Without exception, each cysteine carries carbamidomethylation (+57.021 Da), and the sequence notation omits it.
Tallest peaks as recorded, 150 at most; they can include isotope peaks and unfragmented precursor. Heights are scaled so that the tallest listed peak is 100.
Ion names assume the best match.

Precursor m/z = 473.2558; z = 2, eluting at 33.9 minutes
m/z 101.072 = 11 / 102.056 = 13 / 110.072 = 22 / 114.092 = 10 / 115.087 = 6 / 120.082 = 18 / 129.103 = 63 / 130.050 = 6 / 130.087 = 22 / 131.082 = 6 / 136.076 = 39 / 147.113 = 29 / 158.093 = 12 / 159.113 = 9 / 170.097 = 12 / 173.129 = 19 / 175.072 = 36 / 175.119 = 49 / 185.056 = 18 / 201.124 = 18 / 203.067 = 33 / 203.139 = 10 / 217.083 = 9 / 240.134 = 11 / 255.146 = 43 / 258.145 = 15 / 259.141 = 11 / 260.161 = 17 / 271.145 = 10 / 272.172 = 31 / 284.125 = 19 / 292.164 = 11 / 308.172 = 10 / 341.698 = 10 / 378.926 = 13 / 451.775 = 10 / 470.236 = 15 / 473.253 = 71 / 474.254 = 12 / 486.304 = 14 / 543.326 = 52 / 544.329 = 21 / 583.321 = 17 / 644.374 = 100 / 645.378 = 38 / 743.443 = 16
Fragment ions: 175.119 -> y1 +R; 272.172 -> y2 +P; 486.304 -> y4 +TL; 543.326 -> y5 +G; 644.374 -> y6 +T; 743.443 -> y7 +V; 203.067 -> b2 +DS; 158.093 -> y1-NH3; 255.146 -> y2-NH3; 185.056 -> b2-H2O; 284.125 -> b3-H2O; 175.072 -> a2; 473.253 -> parent++; 173.129 -> int VT-CO; 201.124 -> int VT; 240.134 -> int VTG-H2O; 258.145 -> int VTG; 544.329 -> y5 isotope; 645.378 -> y6 isotope
Proposed peptide: DSVTGTLPR (prob. 99%)
Modifications: none
Elemental formula: C39H68N12O15
Calculated mass: 944.4927 Da
Precursor mass error: +4.6 ppm
Intensity explained: 60%
Cleavages seen: 6 of 8
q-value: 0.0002
Protein: Kallikrein B1 (KLKB1, A0A9L0S4R5)
Location: 81-89
Species: Equus caballus
Measured neutral mass: 944.497 Da

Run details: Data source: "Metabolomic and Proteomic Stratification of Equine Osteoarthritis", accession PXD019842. Sample origin: Equus caballus. Recorded for this sample: material: synovial fluid; extract: ProteoMiner depleted. The digest was prepared with trypsin. The peptides were measured on Q Exactive.